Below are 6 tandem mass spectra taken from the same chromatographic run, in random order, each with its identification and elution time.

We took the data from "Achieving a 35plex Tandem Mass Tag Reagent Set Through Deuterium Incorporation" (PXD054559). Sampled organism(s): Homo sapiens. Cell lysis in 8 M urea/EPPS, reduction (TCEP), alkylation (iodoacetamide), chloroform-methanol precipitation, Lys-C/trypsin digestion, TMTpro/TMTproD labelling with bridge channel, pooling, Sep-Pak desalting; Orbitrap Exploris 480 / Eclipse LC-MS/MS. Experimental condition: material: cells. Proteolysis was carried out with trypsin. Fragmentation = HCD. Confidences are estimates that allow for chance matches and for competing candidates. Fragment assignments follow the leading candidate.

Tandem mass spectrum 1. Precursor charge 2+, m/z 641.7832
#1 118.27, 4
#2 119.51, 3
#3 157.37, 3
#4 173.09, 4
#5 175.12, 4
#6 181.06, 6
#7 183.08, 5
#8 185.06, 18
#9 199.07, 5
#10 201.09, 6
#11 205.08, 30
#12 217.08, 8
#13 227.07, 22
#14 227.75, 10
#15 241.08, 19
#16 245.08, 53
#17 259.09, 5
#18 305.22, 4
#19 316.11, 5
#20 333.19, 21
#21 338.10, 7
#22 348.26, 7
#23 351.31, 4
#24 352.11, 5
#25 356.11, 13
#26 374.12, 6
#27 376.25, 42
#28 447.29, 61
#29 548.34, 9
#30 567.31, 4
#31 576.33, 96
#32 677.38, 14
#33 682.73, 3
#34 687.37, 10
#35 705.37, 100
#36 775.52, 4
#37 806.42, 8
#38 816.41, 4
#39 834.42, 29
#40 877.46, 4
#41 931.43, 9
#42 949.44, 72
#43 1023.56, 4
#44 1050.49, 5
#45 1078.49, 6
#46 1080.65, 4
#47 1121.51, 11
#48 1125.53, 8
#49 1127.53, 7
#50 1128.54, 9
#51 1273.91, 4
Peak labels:
173.09	internal AE-CO
183.08	internal AE-H2O
201.09	internal AE
205.08	y2
217.08	internal ED-CO
227.07	internal ED-H2O
241.08	internal EE-H2O
245.08	internal ED
259.09	internal EE
305.22	whole tag
316.11	y3-H2O
348.26	a1
356.11	internal EED-H2O
374.12	internal EED
376.25	b1
447.29	b2
548.34	a3
576.33	b3
677.38	a4
687.37	b4-H2O
705.37	b4
806.42	a5
816.41	b5-H2O
834.42	b5
931.43	b6-H2O
949.44	b6
1050.49	a7
1078.49	b7
Possible sequences: {"[+304.2071]-AAEEEDEAD": 0.99}
Retention time: 10.6 min

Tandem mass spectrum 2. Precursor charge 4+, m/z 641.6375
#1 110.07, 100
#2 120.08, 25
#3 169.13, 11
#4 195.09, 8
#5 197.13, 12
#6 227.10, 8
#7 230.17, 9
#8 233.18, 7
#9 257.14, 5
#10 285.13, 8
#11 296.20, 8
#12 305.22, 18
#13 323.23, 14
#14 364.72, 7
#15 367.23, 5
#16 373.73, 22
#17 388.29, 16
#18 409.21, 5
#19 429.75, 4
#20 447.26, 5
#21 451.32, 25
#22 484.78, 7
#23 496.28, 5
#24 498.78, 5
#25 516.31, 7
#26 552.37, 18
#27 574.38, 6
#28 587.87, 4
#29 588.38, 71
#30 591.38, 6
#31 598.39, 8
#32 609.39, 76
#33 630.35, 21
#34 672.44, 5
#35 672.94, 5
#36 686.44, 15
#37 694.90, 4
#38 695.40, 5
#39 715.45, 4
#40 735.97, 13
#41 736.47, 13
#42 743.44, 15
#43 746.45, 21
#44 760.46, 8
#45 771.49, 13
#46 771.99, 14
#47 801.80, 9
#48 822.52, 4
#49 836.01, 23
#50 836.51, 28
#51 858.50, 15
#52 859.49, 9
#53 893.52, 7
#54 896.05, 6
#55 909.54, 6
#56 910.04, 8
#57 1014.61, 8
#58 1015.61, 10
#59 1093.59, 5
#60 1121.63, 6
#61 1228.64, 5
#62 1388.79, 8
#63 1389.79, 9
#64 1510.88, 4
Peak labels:
110.07	immonium H
120.08	immonium F
169.13	internal PV-CO
195.09	internal HG
197.13	internal PV
257.14	internal FH-CO
285.13	internal FH
296.20	y3-H2O++
305.22	whole tag
364.72	y4-H2O++
367.23	internal PVVA
373.73	y4++
447.26	y5++
451.32	y1
496.28	internal PVVAE
516.31	b2
552.37	y2
588.38	b5++
591.38	y3-H2O
609.39	y3
630.35	b3
686.44	b7++
694.90	y10++
695.40	y10++ M+1
715.45	a4
735.97	b8++
736.47	b8++ M+1
743.44	b4
746.45	y4
771.49	b9++
771.99	b9++ M+1
836.01	b10++
836.51	b10++ M+1
893.52	y5
909.54	b11++
910.04	b11++ M+1
1015.61	y13-H2O++
1093.59	y7
1388.79	y10
1389.79	y10 M+1
Possible sequences: {"[+304.2071]-PNNLK[+304.2071]PVVAEFHGTK[+304.2071]": 0.99}
Retention time: 52.3 min

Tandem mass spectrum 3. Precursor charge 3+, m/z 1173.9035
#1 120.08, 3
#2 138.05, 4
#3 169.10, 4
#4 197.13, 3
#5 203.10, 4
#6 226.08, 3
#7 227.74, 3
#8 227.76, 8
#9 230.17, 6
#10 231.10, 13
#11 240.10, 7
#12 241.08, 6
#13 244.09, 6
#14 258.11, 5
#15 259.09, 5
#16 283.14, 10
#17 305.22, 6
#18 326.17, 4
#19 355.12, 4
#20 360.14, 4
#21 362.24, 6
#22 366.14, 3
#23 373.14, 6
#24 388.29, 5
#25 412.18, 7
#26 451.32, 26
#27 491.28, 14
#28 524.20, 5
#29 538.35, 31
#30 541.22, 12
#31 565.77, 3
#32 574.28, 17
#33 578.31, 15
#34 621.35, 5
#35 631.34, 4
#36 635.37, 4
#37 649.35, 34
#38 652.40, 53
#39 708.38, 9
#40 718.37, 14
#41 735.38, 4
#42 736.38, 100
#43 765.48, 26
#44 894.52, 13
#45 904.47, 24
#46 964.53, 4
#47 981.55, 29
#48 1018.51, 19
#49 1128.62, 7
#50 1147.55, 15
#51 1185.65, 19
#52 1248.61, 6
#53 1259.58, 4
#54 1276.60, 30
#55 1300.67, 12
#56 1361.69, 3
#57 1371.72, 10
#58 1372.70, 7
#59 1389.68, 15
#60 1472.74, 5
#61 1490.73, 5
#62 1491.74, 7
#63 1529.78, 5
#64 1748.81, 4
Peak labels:
120.08	immonium F
169.10	internal PA
203.10	internal TE-CO
226.08	internal NE-H2O
231.10	internal TE
240.10	internal EQ-H2O
241.08	internal EE-H2O
244.09	internal NE
258.11	internal EQ
259.09	internal EE
283.14	internal PAN
305.22	whole tag
355.12	internal NEE-H2O
360.14	internal TEE
362.24	b1
373.14	internal NEE
412.18	internal PANE
451.32	y1
491.28	b2
538.35	y2
541.22	internal PANEE
578.31	b3
621.35	a4
631.34	b4-H2O
635.37	y3-NH3
649.35	b4
652.40	y3
708.38	a5
718.37	b5-H2O
736.38	b5
765.48	y4
894.52	y5
904.47	b7
964.53	y6-NH3
981.55	y6
1018.51	b8
1128.62	y7
1147.55	b9
1185.65	y8
1248.61	a10
1259.58	b10-NH3
1276.60	b10
1300.67	y9
1361.69	a11
1371.72	y10
1389.68	b11
1490.73	b12
1491.74	b12 M+1
1529.78	y12
1748.81	b14
Possible sequences: {"[+304.2071]-GESASPANEEITEEQNGTAN[+0.9840]GFSEINSK[+304.2071]": 0.99}
Retention time: 50.0 min

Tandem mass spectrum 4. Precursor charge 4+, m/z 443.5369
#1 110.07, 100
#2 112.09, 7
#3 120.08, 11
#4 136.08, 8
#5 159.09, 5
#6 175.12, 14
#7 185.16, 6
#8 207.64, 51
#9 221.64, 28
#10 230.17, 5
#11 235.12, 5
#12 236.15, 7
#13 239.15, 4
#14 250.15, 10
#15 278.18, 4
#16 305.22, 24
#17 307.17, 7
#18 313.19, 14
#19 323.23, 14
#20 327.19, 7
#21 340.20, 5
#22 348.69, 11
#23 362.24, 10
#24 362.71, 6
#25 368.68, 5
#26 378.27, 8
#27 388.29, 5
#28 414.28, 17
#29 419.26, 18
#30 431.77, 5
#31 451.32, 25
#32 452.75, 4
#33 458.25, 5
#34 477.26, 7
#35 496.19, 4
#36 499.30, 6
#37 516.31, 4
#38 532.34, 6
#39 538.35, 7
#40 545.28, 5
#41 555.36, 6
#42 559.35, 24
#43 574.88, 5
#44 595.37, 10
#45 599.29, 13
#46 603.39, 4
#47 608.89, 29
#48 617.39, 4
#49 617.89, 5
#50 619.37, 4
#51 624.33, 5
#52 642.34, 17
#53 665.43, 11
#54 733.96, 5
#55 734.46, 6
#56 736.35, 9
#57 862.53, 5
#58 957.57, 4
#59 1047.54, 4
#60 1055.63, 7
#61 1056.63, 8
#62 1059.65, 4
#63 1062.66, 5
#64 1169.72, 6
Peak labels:
110.07	immonium H
112.09	immonium R-NH3
221.64	b1++
278.18	b2++
305.22	whole tag
414.28	a1
431.77	y6++
451.32	y1
532.34	b7++
538.35	y2
555.36	b2
559.35	y8++
595.37	y3
608.89	y9++
617.39	b9++
617.89	b9++ M+1
665.43	y10++
862.53	y6
Possible sequences: {"[+304.2071]-HLVVRPGLGSK[+304.2071]": 0.99}
Retention time: 27.1 min

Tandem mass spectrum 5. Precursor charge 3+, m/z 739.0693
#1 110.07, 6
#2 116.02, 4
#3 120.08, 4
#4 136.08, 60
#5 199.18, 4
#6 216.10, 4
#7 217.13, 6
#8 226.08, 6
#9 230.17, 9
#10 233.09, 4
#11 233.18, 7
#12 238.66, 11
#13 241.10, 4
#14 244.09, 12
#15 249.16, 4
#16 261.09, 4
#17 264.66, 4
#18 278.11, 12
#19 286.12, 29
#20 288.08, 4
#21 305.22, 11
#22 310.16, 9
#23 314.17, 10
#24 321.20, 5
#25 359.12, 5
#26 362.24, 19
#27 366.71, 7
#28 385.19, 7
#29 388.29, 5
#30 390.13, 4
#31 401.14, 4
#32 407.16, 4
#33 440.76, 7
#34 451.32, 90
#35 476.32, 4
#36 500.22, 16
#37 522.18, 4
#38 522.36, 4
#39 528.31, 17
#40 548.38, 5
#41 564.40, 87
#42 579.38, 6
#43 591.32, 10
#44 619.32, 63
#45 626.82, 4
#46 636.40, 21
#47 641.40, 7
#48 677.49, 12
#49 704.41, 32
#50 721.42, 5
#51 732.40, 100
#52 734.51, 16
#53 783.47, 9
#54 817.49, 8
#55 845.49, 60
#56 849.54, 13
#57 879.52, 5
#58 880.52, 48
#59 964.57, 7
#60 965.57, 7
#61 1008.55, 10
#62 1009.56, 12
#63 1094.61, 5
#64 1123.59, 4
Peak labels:
136.08	immonium Y
216.10	internal NE-CO
226.08	internal NE-H2O
244.09	internal NE
278.11	internal YN
288.08	internal DN[+0.9840]G
305.22	whole tag
359.12	internal NED
362.24	b1
407.16	internal YNE
451.32	y1
522.18	internal YNED
564.40	y2
591.32	a3
619.32	b3
677.49	y3
704.41	a4
732.40	b4
734.51	y4
817.49	a5
845.49	b5
849.54	y5
964.57	y6
965.57	y6 M+1
1008.55	b6
1009.56	b6 M+1
Possible sequences: {"[+304.2071]-GPC[+57.0215]IIYNEDN[+0.9840]GIIK[+304.2071]": 0.99}
Retention time: 64.5 min

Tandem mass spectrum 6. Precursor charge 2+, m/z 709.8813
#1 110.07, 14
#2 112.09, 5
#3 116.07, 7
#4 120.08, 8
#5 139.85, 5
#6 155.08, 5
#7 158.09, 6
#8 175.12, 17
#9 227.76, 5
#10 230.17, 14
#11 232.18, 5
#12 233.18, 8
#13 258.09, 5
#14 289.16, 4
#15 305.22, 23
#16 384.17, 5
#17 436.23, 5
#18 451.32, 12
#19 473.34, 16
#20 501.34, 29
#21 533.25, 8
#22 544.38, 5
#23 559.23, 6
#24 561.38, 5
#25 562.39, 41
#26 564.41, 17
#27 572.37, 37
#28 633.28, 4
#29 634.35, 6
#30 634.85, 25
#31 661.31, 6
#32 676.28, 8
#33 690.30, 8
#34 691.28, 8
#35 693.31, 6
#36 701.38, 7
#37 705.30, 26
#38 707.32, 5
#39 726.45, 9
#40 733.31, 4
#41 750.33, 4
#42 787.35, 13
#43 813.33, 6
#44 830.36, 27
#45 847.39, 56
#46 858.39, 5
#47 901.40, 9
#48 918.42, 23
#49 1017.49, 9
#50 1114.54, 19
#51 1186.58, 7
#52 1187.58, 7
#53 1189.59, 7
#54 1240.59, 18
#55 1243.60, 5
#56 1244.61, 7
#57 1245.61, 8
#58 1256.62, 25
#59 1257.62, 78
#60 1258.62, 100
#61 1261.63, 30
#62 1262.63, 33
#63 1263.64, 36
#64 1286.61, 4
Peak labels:
112.09	immonium R-NH3
120.08	immonium F
158.09	y1-NH3
175.12	y1
289.16	y3
305.22	whole tag
436.23	y4
473.34	a2
501.34	b2
544.38	a3
559.23	internal PGPC[+57.0215]F
572.37	b3
676.28	y6-NH3
693.31	y6
726.45	b5
733.31	y7-NH3
750.33	y7
830.36	y8-NH3
847.39	y8
901.40	y9-NH3
918.42	y9
1017.49	y10
Possible sequences: {"[+304.2071]-PVAPGPC[+57.0215]FGGR": 0.99}
Retention time: 30.8 min